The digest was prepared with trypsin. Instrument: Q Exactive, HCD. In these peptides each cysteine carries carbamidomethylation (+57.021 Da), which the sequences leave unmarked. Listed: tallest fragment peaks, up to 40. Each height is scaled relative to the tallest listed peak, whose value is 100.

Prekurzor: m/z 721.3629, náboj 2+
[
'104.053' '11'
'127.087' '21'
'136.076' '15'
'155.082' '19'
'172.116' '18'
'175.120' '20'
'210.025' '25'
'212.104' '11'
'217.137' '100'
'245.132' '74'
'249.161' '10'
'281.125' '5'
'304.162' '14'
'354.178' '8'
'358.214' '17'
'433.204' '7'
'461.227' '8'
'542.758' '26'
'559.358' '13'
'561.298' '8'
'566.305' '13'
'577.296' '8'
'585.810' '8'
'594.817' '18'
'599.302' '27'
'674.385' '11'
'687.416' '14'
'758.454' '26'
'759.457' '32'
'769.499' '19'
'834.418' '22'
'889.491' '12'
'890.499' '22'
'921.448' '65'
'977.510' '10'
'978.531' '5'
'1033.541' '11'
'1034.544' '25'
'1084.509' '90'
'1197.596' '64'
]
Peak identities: {"175.120": "y1", "304.162": "y2", "433.204": "y3", "561.298": "y4", "674.385": "y5", "834.418": "y6", "921.448": "y7", "461.227": "y7++", "1084.509": "y8", "542.758": "y8++", "1197.596": "y9", "599.302": "y9++", "245.132": "b2", "358.214": "b3", "217.137": "a2", "104.053": "Imm-M", "136.076": "Imm-Y"}
Potential peptides:
  MIIYSCLKEER	0.99
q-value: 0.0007 | Species: Homo sapiens | Stretches of unproven order: M1-I2